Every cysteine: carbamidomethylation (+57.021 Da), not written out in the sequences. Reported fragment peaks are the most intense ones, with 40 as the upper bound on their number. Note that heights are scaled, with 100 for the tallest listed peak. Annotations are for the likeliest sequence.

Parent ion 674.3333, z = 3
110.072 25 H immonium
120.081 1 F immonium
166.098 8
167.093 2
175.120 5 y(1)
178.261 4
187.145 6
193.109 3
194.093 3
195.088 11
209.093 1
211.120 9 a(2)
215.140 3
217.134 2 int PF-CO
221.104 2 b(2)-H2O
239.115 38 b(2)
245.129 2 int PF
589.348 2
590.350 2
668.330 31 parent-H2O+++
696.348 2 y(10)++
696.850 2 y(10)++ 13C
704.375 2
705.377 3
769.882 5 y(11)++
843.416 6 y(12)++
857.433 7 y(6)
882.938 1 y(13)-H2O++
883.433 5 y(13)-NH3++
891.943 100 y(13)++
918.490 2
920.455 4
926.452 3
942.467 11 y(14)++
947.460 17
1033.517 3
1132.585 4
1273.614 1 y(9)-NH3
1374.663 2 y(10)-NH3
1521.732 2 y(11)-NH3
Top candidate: HTPFFTNYRPQFYFR
Confidence: very high
Also possible: none
PTMs: none; Monoisotopic mass: 2019.9744 Da; Mass error: +1.8 ppm; Neutral mass: 2019.978 Da

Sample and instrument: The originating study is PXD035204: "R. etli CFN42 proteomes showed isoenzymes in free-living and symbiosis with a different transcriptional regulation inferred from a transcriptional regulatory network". The sample was prepared from Rhizobium etli CFN 42. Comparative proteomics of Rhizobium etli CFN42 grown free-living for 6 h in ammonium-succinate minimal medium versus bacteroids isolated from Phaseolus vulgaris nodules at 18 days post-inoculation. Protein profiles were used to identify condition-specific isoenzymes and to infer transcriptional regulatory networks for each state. Conditions of this sample: strain: CFN42; material: free-living cells; setting: free-living culture; time: 6 h growth; medium: minimal medium with ammonium chloride and succinate. The proteins underwent trypsin digestion. These are HCD spectra acquired on LTQ.